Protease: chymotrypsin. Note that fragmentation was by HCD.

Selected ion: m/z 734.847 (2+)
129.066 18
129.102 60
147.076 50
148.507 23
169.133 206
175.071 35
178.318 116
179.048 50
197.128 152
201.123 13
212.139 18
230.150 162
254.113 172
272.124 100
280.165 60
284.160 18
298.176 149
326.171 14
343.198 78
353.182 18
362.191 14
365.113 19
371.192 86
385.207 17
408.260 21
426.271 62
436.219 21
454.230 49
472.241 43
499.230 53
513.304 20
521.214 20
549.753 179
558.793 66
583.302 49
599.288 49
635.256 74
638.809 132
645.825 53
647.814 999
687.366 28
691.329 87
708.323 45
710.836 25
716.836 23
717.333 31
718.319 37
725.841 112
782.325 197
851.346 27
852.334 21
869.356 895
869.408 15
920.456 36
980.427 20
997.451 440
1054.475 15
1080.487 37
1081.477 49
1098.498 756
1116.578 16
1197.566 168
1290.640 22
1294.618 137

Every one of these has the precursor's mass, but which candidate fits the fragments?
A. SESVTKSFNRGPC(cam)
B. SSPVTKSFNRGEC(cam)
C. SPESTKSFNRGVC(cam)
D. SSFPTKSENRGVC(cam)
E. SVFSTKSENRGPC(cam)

SSPVTKSFNRGEC(cam), candidate B.

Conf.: confident, 99%
Peak identities: a2 at 147.08 | int. PV-28 at 169.13 | b2 at 175.07 | y1 at 179.05 | int. PV at 197.13 | int. VT at 201.12 | int. TK-18 at 212.14 | int. TK at 230.15 | b3-18 at 254.11 | b3 at 272.12 | int. PVT-18 at 280.17 | int. SPV at 284.16 | int. PVT at 298.18 | a4 at 343.20 | b4-18 at 353.18 | y3 at 365.11 | b4 at 371.19 | int. SPVT at 385.21 | int. PVTK at 426.27 | b5-18 at 454.23 | b5 at 472.24 | y8^2 at 499.23 | int. PVTKS at 513.30 | y4 at 521.21 | y9^2 at 549.75 | y10^2 at 599.29 | y5 at 635.26 | y11-18^2 at 638.81 | b12^2 at 645.83 | y11^2 at 647.81 | b7 at 687.37 | y12^2 at 691.33 | precursor-18^2 at 725.84 | y6 at 782.33 | y7-18 at 851.35 | y7-17 at 852.33 | y7 at 869.36 | y8-17 at 980.43 | y8 at 997.45 | y9-18 at 1080.49 | y9-17 at 1081.48 | y9 at 1098.50 | y10 at 1197.57 | b12 at 1290.64 | y11 at 1294.62